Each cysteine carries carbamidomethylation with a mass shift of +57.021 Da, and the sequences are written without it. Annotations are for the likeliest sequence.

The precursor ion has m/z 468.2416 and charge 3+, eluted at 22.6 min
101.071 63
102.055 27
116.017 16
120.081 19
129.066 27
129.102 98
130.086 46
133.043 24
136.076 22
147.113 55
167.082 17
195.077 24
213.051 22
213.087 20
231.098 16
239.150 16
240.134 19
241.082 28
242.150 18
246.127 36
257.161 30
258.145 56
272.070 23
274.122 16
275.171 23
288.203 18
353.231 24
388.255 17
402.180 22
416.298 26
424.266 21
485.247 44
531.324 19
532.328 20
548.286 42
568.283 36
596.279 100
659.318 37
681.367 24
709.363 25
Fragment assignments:
ion	m/z
b5-H2O	596.279
y1-H2O	129.102
Q immonium	101.071
y2-NH3	258.145
y1	147.113
y1-NH3	130.086
internal-EARQ	485.247
y4	548.286
y5-NH3	659.318
y2-H2O	257.161
b2-H2O	241.082
a1	102.055
b6-H2O	709.363
C(cam) immonium	133.043
y2	275.171
internal-IQC	402.180
y3	388.255
a2	231.098
Potential peptides:
1. EEARQIQCLQK (0.90)
Modifications: only the fixed ones
Molecular formula: C57H99N19O20S
Calculated monoisotopic mass: 1401.7034 Da
Mass error: -0.3 ppm
Explained intensity: 61%
Cleavages seen: 4 of 10
From protein: cAMP-dependent protein kinase type I-alpha regulatory subunit (Prkar1a, Q9DBC7)
Location: 60-70
Observed mass: 1401.703 Da
Order taken from the database: E1-Q7

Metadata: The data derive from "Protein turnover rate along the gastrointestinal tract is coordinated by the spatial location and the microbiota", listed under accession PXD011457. Material from Mus musculus was analysed. Experimental condition: fraction: SAX fraction pH 11. Protein digestion was performed with trypsin. These are HCD spectra.